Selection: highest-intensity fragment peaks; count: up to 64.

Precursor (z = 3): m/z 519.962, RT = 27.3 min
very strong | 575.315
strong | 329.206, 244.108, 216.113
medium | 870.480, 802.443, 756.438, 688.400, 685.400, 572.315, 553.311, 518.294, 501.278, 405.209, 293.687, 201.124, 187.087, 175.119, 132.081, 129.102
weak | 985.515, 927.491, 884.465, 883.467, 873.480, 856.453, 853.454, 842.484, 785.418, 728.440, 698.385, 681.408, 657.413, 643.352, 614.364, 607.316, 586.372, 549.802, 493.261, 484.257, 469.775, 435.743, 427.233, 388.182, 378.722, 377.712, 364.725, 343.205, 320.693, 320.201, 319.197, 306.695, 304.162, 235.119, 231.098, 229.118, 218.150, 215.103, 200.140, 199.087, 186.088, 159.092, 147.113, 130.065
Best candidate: RKSELAANLGLTER
Match confidence: 0.99
Monoisotopic mass: 1556.8635 Da
Share of listed intensity explained: 49%
Bond coverage: 10 of 13
Measured neutral mass: 1556.864 Da
Order not fixed by the main ion series: R1-E4
Matched peaks: y5 (575.315), y6 (688.400), y3 (405.209), y4 (518.294), b8 (870.480), y7 (802.443), y1 (175.119), b6 (685.400), b4 (501.278), b7 (756.438), y8 (873.480), a7 (728.440), b5 (614.364), y3-NH3 (388.182), y7-NH3 (785.418), y8-NH3 (856.453), b6^2 (343.205), b8^2 (435.743), AN internal (186.088), b8-NH3 (853.454), b8-NH3^2 (427.233), y2 (304.162), b7^2 (378.722), TE internal (231.098), b4-NH3 (484.257), y9-NH3 (927.491), a8 (842.484)
Another precursor seems to contribute: GWVDLTSDKPHTAK/3 at m/z 518.94, with y1 (147.113), y2 (218.150), b2 (244.108), y3 (319.197), y5 (553.311), y6 (681.408), y8 (883.467)

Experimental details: Fragmentation technique: HCD. No biological sample was used; the peptides were synthesised.